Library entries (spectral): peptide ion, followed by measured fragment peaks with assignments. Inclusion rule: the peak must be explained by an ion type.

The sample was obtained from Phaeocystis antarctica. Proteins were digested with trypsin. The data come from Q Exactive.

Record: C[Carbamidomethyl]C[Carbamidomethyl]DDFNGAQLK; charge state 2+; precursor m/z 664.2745
- 101.0716 | 2378 (imm. Q)
- 120.0809 | 2527 (imm. F)
- 129.1024 | 10000 (y1-H2O)
- 130.0866 | 2656 (y1-NH3)
- 133.0432 | 6719 (a1)
- 147.1129 | 4722 (y1)
- 243.1094 | 651 (internal-NGA)
- 257.1244 | 641 (internal-GAQ)
- 260.1969 | 2065 (y2)
- 321.0681 | 1760 (b2)
- 371.2283 | 1406 (y3-NH3)
- 388.2554 | 520 (y3)
- 391.0916 | 579 (internal-C[Carbamidomethyl]DD)
- 436.0937 | 653 (b3)
- 459.2932 | 491 (y4)
- 516.3099 | 1912 (y5)
- 551.1231 | 1068 (b4)
- 613.3354 | 982 (y6-NH3)
- 630.3587 | 1871 (y6)
- 777.4214 | 1509 (y7)
- 892.4388 | 1530 (y8)
- 1007.4766 | 2205 (y9)
Estimated probability: 99%

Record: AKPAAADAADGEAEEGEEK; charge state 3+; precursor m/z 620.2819
- 129.1025 | 10000 (y1-H2O)
- 130.0862 | 581 (y1-NH3)
- 143.0814 | 449 (internal-AA)
- 147.1126 | 856 (y1)
- 159.0766 | 1554 (internal-AD-CO)
- 169.0971 | 1868 (internal-PA)
- 173.0555 | 570 (internal-DG)
- 173.0918 | 700 (internal-EA-CO)
- 187.0711 | 4375 (internal-AD)
- 200.1396 | 2703 (b2)
- 201.0864 | 2534 (internal-EA)
- 240.1343 | 3091 (internal-PAA)
- 241.0824 | 637 (internal-EE-H2O)
- 258.1087 | 2054 (internal-AAD)
- 258.1445 | 2866 (y2-H2O)
- 259.0910 | 443 (internal-EE)
- 276.1549 | 3533 (y2)
- 284.0864 | 440 (internal-DGE-H2O)
- 298.1051 | 471 (internal-EEG-H2O)
- 302.0980 | 483 (internal-DGE)
- 311.1699 | 2537 (internal-PAAA)
- 313.1701 | 424 (b7(2+))
- 316.1137 | 795 (internal-EEG)
- 329.1459 | 468 (internal-AAAD)
- 368.2289 | 489 (b4)
- 373.1363 | 517 (internal-DAAD)
- 387.1850 | 628 (y3-H2O)
- 426.2000 | 4917 (internal-PAAAD)
- 462.2202 | 4490 (y4)
- 497.2371 | 1824 (internal-PAAADA)
- 510.3027 | 640 (b6)
- 573.2486 | 1892 (y5-H2O)
- 591.2630 | 5908 (y5)
- 625.3286 | 3503 (b7)
- 696.3762 | 2844 (b8)
- 702.2878 | 1827 (y6-H2O)
- 720.3029 | 4763 (y6)
- 767.4069 | 726 (b9)
- 791.3422 | 8857 (y7)
- 882.4359 | 720 (b10)
- 920.3809 | 850 (y8)
- 939.4526 | 1545 (b11)
- 977.4071 | 3594 (y9)
- 1074.4293 | 641 (y10-H2O)
- 1092.4349 | 1931 (y10)
- 1379.6014 | 575 (b15-H2O)
Estimated probability: 99%

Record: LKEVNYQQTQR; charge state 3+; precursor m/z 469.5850
- 101.0713 | 2988 (imm. Q)
- 102.0550 | 1183 (imm. E)
- 112.0870 | 473 (imm. R-NH3)
- 136.0756 | 10000 (imm. Y)
- 158.0921 | 885 (y1-NH3)
- 175.1190 | 4622 (y1)
- 242.1854 | 888 (b2)
- 303.1762 | 1226 (y2)
- 371.2277 | 941 (b3)
- 387.1926 | 406 (y3-NH3)
- 404.2239 | 2088 (y3)
- 515.2563 | 467 (y4-NH3)
- 532.2837 | 3991 (y4)
- 584.3420 | 433 (b5)
- 643.3169 | 1183 (y5-NH3)
- 660.3384 | 1077 (y5)
Estimated probability: 99%

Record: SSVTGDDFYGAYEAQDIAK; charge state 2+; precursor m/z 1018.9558
- 147.0763 | 465 (a2)
- 147.1125 | 1852 (y1)
- 159.0761 | 557 (internal-TG)
- 175.0710 | 2100 (b2)
- 201.1229 | 1860 (y2-NH3)
- 218.1494 | 1780 (y2)
- 244.0918 | 519 (internal-QD)
- 256.1281 | 4072 (b3-H2O)
- 274.1025 | 1788 (internal-TGD)
- 274.1401 | 703 (b3)
- 315.1282 | 1602 (internal-AQD)
- 331.2361 | 660 (y3)
- 357.1775 | 1493 (b4-H2O)
- 375.1880 | 943 (b4)
- 389.1308 | 3091 (internal-TGDD)
- 446.2635 | 3103 (y4)
- 574.3178 | 2020 (y5)
- 644.2517 | 611 (b7-H2O)
- 645.3572 | 4714 (y6)
- 774.4039 | 3347 (y7)
- 809.3160 | 577 (b8)
- 937.4623 | 4043 (y8)
- 1008.5008 | 904 (y9)
- 1065.5182 | 10000 (y10)
- 1228.5786 | 6367 (y11)
- 1375.6584 | 2490 (y12)
- 1490.6868 | 1804 (y13)
- 1662.7347 | 3650 (y15)
- 1763.7648 | 978 (y16)
Estimated probability: 99%